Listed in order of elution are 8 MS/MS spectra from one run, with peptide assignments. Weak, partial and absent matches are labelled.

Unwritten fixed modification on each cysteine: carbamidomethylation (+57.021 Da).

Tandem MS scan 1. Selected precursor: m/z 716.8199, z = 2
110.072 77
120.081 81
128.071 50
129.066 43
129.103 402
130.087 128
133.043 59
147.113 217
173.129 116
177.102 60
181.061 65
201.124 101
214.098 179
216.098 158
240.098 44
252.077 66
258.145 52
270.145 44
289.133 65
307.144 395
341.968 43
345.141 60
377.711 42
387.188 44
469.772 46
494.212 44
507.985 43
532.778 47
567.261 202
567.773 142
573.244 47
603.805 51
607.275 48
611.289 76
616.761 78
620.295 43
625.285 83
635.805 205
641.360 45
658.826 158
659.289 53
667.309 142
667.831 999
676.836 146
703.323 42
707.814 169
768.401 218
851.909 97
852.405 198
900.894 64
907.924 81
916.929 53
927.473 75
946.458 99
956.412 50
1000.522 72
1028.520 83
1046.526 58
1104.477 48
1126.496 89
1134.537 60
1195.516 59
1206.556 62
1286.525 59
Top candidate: LSSTGPRS[+79.9663]PYCK
Match probability: 98%
Theoretical neutral mass: 1431.6218 Da; Precursor mass error: +2.4 ppm; Bonds covered: 6 of 11; Neutral mass: 1431.625 Da
Ions assigned:
110.072 77 unassigned
120.081 81 unassigned
128.071 50 unassigned
129.066 43 unassigned
129.103 402 y1-H2O+
130.087 128 y1-NH3+
133.043 59 imm C(cam)
147.113 217 y1+
173.129 116 a2+
177.102 60 unassigned
181.061 65 unassigned
201.124 101 b2+
214.098 179 unassigned
216.098 158 unassigned
240.098 44 unassigned
252.077 66 unassigned
258.145 52 unassigned
270.145 44 b3-H2O+
289.133 65 y2-H2O+
307.144 395 y2+
341.968 43 unassigned
345.141 60 unassigned
377.711 42 unassigned
387.188 44 unassigned
469.772 46 unassigned
494.212 44 y7++
507.985 43 unassigned
532.778 47 unassigned
567.261 202 y4+
567.773 142 y10-H3PO4++
573.244 47 y9++
603.805 51 unassigned
607.275 48 unassigned
611.289 76 y11-H3PO4++
616.761 78 y10++
620.295 43 unassigned
625.285 83 unassigned
635.805 205 unassigned
641.360 45 unassigned
658.826 158 unassigned
659.289 53 unassigned
667.309 142 unassigned
667.831 999 precursor-H3PO4++
676.836 146 unassigned
703.323 42 unassigned
707.814 169 precursor-H2O++
768.401 218 b8-H3PO4+
851.909 97 unassigned
852.405 198 unassigned
900.894 64 unassigned
907.924 81 unassigned
916.929 53 unassigned
927.473 75 unassigned
946.458 99 y8-H3PO4+
956.412 50 unassigned
1000.522 72 unassigned
1028.520 83 b10-H3PO4+
1046.526 58 unassigned
1104.477 48 unassigned
1126.496 89 b10+
1134.537 60 y10-H3PO4+
1195.516 59 unassigned
1206.556 62 unassigned
1286.525 59 b11+

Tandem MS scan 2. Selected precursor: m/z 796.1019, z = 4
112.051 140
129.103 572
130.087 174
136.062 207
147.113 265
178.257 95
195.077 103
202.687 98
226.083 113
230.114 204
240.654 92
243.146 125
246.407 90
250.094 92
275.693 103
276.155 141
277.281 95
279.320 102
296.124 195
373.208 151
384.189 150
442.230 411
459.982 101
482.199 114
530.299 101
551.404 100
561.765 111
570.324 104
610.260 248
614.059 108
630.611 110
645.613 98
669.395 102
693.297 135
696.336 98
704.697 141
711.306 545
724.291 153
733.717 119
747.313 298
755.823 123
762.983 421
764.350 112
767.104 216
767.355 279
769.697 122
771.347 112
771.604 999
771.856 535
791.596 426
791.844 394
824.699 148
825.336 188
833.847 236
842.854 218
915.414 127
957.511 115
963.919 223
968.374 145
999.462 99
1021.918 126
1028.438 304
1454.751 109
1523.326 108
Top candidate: TQNHETPGKENCNSSIEENSGTVKS[+79.9663]PEK
Match probability: 99%
Theoretical neutral mass: 3180.3667 Da; Precursor mass error: +3.7 ppm; Bonds covered: 12 of 27; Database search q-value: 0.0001; Neutral mass: 3180.378 Da
Ions assigned:
112.051 140 unassigned
129.103 572 y1-H2O+
130.087 174 y1-NH3+
136.062 207 unassigned
147.113 265 y1+
178.257 95 unassigned
195.077 103 unassigned
202.687 98 unassigned
226.083 113 unassigned
230.114 204 b2+
240.654 92 unassigned
243.146 125 unassigned
246.407 90 unassigned
250.094 92 unassigned
275.693 103 unassigned
276.155 141 y2+
277.281 95 unassigned
279.320 102 unassigned
296.124 195 unassigned
373.208 151 y3+
384.189 150 y6++
442.230 411 y4-H3PO4+
459.982 101 unassigned
482.199 114 internal NHET
530.299 101 unassigned
551.404 100 unassigned
561.765 111 b10++
570.324 104 y5-H3PO4+
610.260 248 b5+
614.059 108 unassigned
630.611 110 unassigned
645.613 98 unassigned
669.395 102 y6-H3PO4+
693.297 135 b6-H2O+
696.336 98 unassigned
704.697 141 unassigned
711.306 545 b6+
724.291 153 unassigned
733.717 119 unassigned
747.313 298 b13-NH3++
755.823 123 b13++
762.983 421 unassigned
764.350 112 unassigned
767.104 216 unassigned
767.355 279 unassigned
769.697 122 unassigned
771.347 112 unassigned
771.604 999 precursor-H3PO4++++
771.856 535 precursor-H3PO4++++ iso1
791.596 426 precursor-H2O++++
791.844 394 precursor-NH3++++
824.699 148 unassigned
825.336 188 unassigned
833.847 236 b15-H2O++
842.854 218 b15++
915.414 127 unassigned
957.511 115 unassigned
963.919 223 b17++
968.374 145 unassigned
999.462 99 unassigned
1021.918 126 y18-NH3++
1028.438 304 b18++
1454.751 109 unassigned
1523.326 108 unassigned

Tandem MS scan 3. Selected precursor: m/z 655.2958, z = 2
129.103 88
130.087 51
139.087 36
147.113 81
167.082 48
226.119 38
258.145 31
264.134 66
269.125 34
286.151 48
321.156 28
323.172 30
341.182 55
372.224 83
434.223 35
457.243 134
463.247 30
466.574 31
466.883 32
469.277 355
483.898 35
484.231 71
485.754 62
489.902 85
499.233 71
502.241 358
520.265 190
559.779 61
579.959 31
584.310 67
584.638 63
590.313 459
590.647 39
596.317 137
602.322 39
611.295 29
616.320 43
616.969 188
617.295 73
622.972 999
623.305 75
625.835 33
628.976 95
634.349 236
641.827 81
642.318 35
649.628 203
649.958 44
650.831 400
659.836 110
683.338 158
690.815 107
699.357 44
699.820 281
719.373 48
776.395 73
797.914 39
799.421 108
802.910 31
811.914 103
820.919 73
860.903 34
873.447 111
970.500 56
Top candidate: TAS[+79.9663]PPGPPQYSK
Match probability: 90%
Theoretical neutral mass: 1308.5751 Da; Precursor mass error: +1.5 ppm; Bonds covered: 5 of 11; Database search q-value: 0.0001; Neutral mass: 1308.577 Da
Ions assigned:
129.103 88 y1-H2O+
130.087 51 y1-NH3+
139.087 36 unassigned
147.113 81 y1+
167.082 48 unassigned
226.119 38 unassigned
258.145 31 unassigned
264.134 66 unassigned
269.125 34 unassigned
286.151 48 unassigned
321.156 28 unassigned
323.172 30 unassigned
341.182 55 unassigned
372.224 83 unassigned
434.223 35 unassigned
457.243 134 unassigned
463.247 30 unassigned
466.574 31 unassigned
466.883 32 unassigned
469.277 355 unassigned
483.898 35 unassigned
484.231 71 unassigned
485.754 62 y9++
489.902 85 unassigned
499.233 71 unassigned
502.241 358 unassigned
520.265 190 y10-H3PO4++
559.779 61 unassigned
579.959 31 unassigned
584.310 67 unassigned
584.638 63 unassigned
590.313 459 unassigned
590.647 39 unassigned
596.317 137 unassigned
602.322 39 unassigned
611.295 29 unassigned
616.320 43 unassigned
616.969 188 unassigned
617.295 73 unassigned
622.972 999 unassigned
623.305 75 unassigned
625.835 33 unassigned
628.976 95 unassigned
634.349 236 unassigned
641.827 81 unassigned
642.318 35 unassigned
649.628 203 unassigned
649.958 44 unassigned
650.831 400 unassigned
659.836 110 unassigned
683.338 158 unassigned
690.815 107 unassigned
699.357 44 unassigned
699.820 281 unassigned
719.373 48 y6+
776.395 73 y7+
797.914 39 unassigned
799.421 108 unassigned
802.910 31 unassigned
811.914 103 unassigned
820.919 73 unassigned
860.903 34 unassigned
873.447 111 y8+
970.500 56 y9+

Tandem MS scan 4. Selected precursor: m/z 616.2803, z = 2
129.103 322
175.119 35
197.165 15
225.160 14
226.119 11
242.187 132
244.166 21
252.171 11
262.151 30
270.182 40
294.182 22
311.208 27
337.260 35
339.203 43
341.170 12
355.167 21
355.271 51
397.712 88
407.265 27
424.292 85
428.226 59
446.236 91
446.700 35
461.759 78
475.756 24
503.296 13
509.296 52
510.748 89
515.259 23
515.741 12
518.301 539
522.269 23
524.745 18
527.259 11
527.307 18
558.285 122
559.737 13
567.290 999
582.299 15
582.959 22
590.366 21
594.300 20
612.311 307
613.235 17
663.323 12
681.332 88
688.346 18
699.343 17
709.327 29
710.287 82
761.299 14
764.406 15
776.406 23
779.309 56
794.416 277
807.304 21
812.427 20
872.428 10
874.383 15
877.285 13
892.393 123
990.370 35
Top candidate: LKLS[+79.9663]PS[+79.9663]PSSR
Match probability: 98%
Theoretical neutral mass: 1230.5411 Da; Precursor mass error: +4.0 ppm; Bonds covered: 8 of 9; Neutral mass: 1230.546 Da
Ions assigned:
129.103 322 unassigned
175.119 35 y1+
197.165 15 unassigned
225.160 14 b2-NH3+
226.119 11 unassigned
242.187 132 b2+
244.166 21 unassigned
252.171 11 unassigned
262.151 30 y2+
270.182 40 unassigned
294.182 22 unassigned
311.208 27 unassigned
337.260 35 b3-H2O+
339.203 43 unassigned
341.170 12 unassigned
355.167 21 unassigned
355.271 51 b3+
397.712 88 unassigned
407.265 27 unassigned
424.292 85 b4-H3PO4+
428.226 59 y4-H2O+
446.236 91 y4+
446.700 35 y8-H3PO4++
461.759 78 unassigned
475.756 24 unassigned
503.296 13 unassigned
509.296 52 unassigned
510.748 89 y9-H3PO4++
515.259 23 y5-H3PO4+
515.741 12 unassigned
518.301 539 unassigned
522.269 23 b4+
524.745 18 unassigned
527.259 11 unassigned
527.307 18 unassigned
558.285 122 unassigned
559.737 13 y9++
567.290 999 precursor-H3PO4++
582.299 15 unassigned
582.959 22 unassigned
590.366 21 unassigned
594.300 20 unassigned
612.311 307 y6-H3PO4+
613.235 17 y5+
663.323 12 unassigned
681.332 88 unassigned
688.346 18 b6-H3PO4+
699.343 17 unassigned
709.327 29 unassigned
710.287 82 y6+
761.299 14 unassigned
764.406 15 unassigned
776.406 23 unassigned
779.309 56 y7-H3PO4+
794.416 277 unassigned
807.304 21 unassigned
812.427 20 unassigned
872.428 10 b8-H3PO4+
874.383 15 unassigned
877.285 13 y7+
892.393 123 y8-H3PO4+
990.370 35 y8+

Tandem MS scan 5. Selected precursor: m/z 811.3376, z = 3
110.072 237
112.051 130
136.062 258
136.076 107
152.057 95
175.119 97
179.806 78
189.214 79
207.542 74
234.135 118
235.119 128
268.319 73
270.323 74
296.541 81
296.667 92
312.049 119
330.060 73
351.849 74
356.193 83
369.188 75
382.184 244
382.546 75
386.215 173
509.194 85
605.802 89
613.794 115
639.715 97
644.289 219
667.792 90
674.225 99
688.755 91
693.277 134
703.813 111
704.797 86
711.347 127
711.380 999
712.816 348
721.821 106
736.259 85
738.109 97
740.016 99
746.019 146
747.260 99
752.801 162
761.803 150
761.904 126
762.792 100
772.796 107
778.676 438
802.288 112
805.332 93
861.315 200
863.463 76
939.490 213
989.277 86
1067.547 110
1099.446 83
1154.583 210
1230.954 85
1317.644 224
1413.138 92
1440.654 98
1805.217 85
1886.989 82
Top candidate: S[+79.9663]RSS[+79.9663]PSTDHYSQEVPVEPNR
Match probability: 30%
Also possible: SRS[+79.9663]S[+79.9663]PSTDHYSQEVPVEPNR, 10%; SRSS[+79.9663]PS[+79.9663]TDHYSQEVPVEPNR, 10%; S[+79.9663]RS[+79.9663]SPSTDHYSQEVPVEPNR, 10%; something unlisted, 40%
Too few site-determining ions to place the modification firmly.
Neutral mass: 2430.991 Da
Ions assigned, taking the likeliest candidate:
110.072 237 imm H
112.051 130 unassigned
136.062 258 unassigned
136.076 107 imm Y
152.057 95 unassigned
175.119 97 y1+
179.806 78 unassigned
189.214 79 unassigned
207.542 74 unassigned
234.135 118 unassigned
235.119 128 unassigned
268.319 73 unassigned
270.323 74 unassigned
296.541 81 unassigned
296.667 92 unassigned
312.049 119 unassigned
330.060 73 unassigned
351.849 74 unassigned
356.193 83 y6++
369.188 75 y3-NH3+
382.184 244 unassigned
382.546 75 unassigned
386.215 173 y3+
509.194 85 b9-H3PO4++
605.802 89 unassigned
613.794 115 unassigned
639.715 97 b10++
644.289 219 unassigned
667.792 90 unassigned
674.225 99 b11-H2O++
688.755 91 unassigned
693.277 134 unassigned
703.813 111 unassigned
704.797 86 unassigned
711.347 127 unassigned
711.380 999 y6+
712.816 348 unassigned
721.821 106 unassigned
736.259 85 unassigned
738.109 97 unassigned
740.016 99 unassigned
746.019 146 unassigned
747.260 99 b12++
752.801 162 unassigned
761.803 150 unassigned
761.904 126 unassigned
762.792 100 b13-H3PO4++
772.796 107 unassigned
778.676 438 precursor-H3PO4+++
802.288 112 unassigned
805.332 93 precursor-H2O+++
861.315 200 b14++
863.463 76 unassigned
939.490 213 y8+
989.277 86 unassigned
1067.547 110 y9+
1099.446 83 unassigned
1154.583 210 y10+
1230.954 85 unassigned
1317.644 224 y11+
1413.138 92 unassigned
1440.654 98 unassigned
1805.217 85 unassigned
1886.989 82 unassigned

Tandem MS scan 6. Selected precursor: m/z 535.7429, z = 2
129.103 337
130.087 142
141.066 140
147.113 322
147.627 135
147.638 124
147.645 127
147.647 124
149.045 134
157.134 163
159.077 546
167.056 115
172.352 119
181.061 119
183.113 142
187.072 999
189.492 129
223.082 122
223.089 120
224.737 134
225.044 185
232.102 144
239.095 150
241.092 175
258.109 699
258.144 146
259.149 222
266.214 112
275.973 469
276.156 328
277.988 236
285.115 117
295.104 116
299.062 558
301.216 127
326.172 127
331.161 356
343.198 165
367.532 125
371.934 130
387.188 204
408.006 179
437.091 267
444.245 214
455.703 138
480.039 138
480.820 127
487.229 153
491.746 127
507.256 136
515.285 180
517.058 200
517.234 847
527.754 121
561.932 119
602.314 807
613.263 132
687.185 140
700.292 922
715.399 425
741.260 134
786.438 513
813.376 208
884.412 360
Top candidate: GEALSALDS[+79.9663]K
Match probability: 99%
Theoretical neutral mass: 1069.4693 Da; Precursor mass error: +1.8 ppm; Bonds covered: 5 of 9; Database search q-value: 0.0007; Neutral mass: 1069.471 Da
Ions assigned:
129.103 337 y1-H2O+
130.087 142 y1-NH3+
141.066 140 unassigned
147.113 322 y1+
147.627 135 unassigned
147.638 124 unassigned
147.645 127 unassigned
147.647 124 unassigned
149.045 134 unassigned
157.134 163 unassigned
159.077 546 a2+
167.056 115 unassigned
172.352 119 unassigned
181.061 119 unassigned
183.113 142 unassigned
187.072 999 b2+
189.492 129 unassigned
223.082 122 unassigned
223.089 120 unassigned
224.737 134 unassigned
225.044 185 unassigned
232.102 144 unassigned
239.095 150 unassigned
241.092 175 unassigned
258.109 699 b3+
258.144 146 y5-H3PO4++
259.149 222 unassigned
266.214 112 unassigned
275.973 469 unassigned
276.156 328 unassigned
277.988 236 unassigned
285.115 117 unassigned
295.104 116 unassigned
299.062 558 unassigned
301.216 127 unassigned
326.172 127 unassigned
331.161 356 y3-H3PO4+
343.198 165 internal ALSA
367.532 125 unassigned
371.934 130 unassigned
387.188 204 internal SALD
408.006 179 unassigned
437.091 267 unassigned
444.245 214 y4-H3PO4+
455.703 138 unassigned
480.039 138 unassigned
480.820 127 unassigned
487.229 153 unassigned
491.746 127 unassigned
507.256 136 unassigned
515.285 180 y5-H3PO4+
517.058 200 unassigned
517.234 847 unassigned
527.754 121 unassigned
561.932 119 unassigned
602.314 807 y6-H3PO4+
613.263 132 y5+
687.185 140 unassigned
700.292 922 y6+
715.399 425 y7-H3PO4+
741.260 134 unassigned
786.438 513 y8-H3PO4+
813.376 208 y7+
884.412 360 y8+

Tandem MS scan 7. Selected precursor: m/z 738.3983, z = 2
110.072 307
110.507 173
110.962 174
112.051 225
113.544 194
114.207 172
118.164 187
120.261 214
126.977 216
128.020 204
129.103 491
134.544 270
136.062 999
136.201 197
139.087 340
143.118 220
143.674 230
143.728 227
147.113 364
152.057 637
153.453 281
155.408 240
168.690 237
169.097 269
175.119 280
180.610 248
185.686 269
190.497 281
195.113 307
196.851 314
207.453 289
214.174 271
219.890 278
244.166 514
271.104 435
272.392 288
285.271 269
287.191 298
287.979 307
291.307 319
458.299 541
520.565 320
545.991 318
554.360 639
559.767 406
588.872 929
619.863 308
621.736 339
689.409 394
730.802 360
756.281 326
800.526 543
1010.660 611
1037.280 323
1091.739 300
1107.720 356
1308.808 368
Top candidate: SNS[+79.9663]PPILTKPTLK
Match probability: 90%
Also possible: S[+79.9663]NSPPILTKPTLK, 10%
Too few site-determining ions to place the modification firmly.
Theoretical neutral mass: 1474.7796 Da; Precursor mass error: +1.6 ppm; Bonds covered: 5 of 12; Neutral mass: 1474.782 Da
Ions assigned, taking the likeliest candidate:
110.072 307 unassigned
110.507 173 unassigned
110.962 174 unassigned
112.051 225 unassigned
113.544 194 unassigned
114.207 172 unassigned
118.164 187 unassigned
120.261 214 unassigned
126.977 216 unassigned
128.020 204 unassigned
129.103 491 y1-H2O+
134.544 270 unassigned
136.062 999 unassigned
136.201 197 unassigned
139.087 340 unassigned
143.118 220 unassigned
143.674 230 unassigned
143.728 227 unassigned
147.113 364 y1+
152.057 637 unassigned
153.453 281 unassigned
155.408 240 unassigned
168.690 237 unassigned
169.097 269 unassigned
175.119 280 unassigned
180.610 248 unassigned
185.686 269 unassigned
190.497 281 unassigned
195.113 307 unassigned
196.851 314 unassigned
207.453 289 unassigned
214.174 271 unassigned
219.890 278 unassigned
244.166 514 unassigned
271.104 435 b3-H3PO4+
272.392 288 unassigned
285.271 269 unassigned
287.191 298 unassigned
287.979 307 unassigned
291.307 319 unassigned
458.299 541 y4+
520.565 320 unassigned
545.991 318 unassigned
554.360 639 y10++
559.767 406 unassigned
588.872 929 y11-H3PO4++
619.863 308 unassigned
621.736 339 unassigned
689.409 394 precursor-H3PO4++
730.802 360 unassigned
756.281 326 unassigned
800.526 543 y7+
1010.660 611 y9+
1037.280 323 unassigned
1091.739 300 unassigned
1107.720 356 y10+
1308.808 368 unassigned

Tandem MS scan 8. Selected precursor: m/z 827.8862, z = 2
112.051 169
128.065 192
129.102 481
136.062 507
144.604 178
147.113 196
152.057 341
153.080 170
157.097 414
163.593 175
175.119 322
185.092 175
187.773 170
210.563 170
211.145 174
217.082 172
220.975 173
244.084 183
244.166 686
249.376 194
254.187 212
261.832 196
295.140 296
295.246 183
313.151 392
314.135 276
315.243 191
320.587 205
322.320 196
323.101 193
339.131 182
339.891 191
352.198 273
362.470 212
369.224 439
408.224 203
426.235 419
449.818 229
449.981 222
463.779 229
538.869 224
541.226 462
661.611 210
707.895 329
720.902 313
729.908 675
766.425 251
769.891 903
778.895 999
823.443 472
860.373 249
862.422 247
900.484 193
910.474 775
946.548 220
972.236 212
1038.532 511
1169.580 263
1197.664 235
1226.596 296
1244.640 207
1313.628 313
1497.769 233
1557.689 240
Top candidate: SPQLSLS[+79.9663]PRPTS[+79.9663]PK
Match probability: 45%
Also possible: SPQLS[+79.9663]LSPRPTS[+79.9663]PK, 20%; SPQLSLS[+79.9663]PRPT[+79.9663]SPK, 15%; SPQLS[+79.9663]LSPRPT[+79.9663]SPK, 5%
Too few site-determining ions to place the modification firmly.
Neutral mass: 1653.758 Da
Ions assigned, taking the likeliest candidate:
112.051 169 unassigned
128.065 192 unassigned
129.102 481 y1-H2O+
136.062 507 unassigned
144.604 178 unassigned
147.113 196 y1+
152.057 341 unassigned
153.080 170 unassigned
157.097 414 a2+
163.593 175 unassigned
175.119 322 unassigned
185.092 175 b2+
187.773 170 unassigned
210.563 170 unassigned
211.145 174 unassigned
217.082 172 unassigned
220.975 173 unassigned
244.084 183 unassigned
244.166 686 y2+
249.376 194 unassigned
254.187 212 unassigned
261.832 196 unassigned
295.140 296 b3-H2O+
295.246 183 unassigned
313.151 392 b3+
314.135 276 unassigned
315.243 191 unassigned
320.587 205 unassigned
322.320 196 unassigned
323.101 193 unassigned
339.131 182 unassigned
339.891 191 unassigned
352.198 273 unassigned
362.470 212 unassigned
369.224 439 unassigned
408.224 203 b4-H2O+
426.235 419 b4+
449.818 229 unassigned
449.981 222 unassigned
463.779 229 unassigned
538.869 224 unassigned
541.226 462 unassigned
661.611 210 unassigned
707.895 329 unassigned
720.902 313 unassigned
729.908 675 unassigned
766.425 251 unassigned
769.891 903 unassigned
778.895 999 precursor-H3PO4++
823.443 472 unassigned
860.373 249 unassigned
862.422 247 y7+
900.484 193 unassigned
910.474 775 unassigned
946.548 220 unassigned
972.236 212 unassigned
1038.532 511 unassigned
1169.580 263 unassigned
1197.664 235 unassigned
1226.596 296 b11-H2O+
1244.640 207 y11-H3PO4+
1313.628 313 b12-H3PO4+
1497.769 233 unassigned
1557.689 240 unassigned

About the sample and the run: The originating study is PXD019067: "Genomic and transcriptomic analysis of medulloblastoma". The sample originates from Mus musculus. The study asks how loss of the nuclear-envelope phosphatase CTDNEP1 drives MYC-amplified medulloblastoma. Label-free phosphoproteomics compared primary cerebellar neural progenitor cells from Ctdnep1 conditional knockout mice with control mice to find candidate CTDNEP1 substrates. Sample conditions: material: cerebellar neural progenitor cells (primary culture); extract: phosphopeptides. The proteins underwent trypsin digestion. The mass spectrometer was LTQ Orbitrap Elite.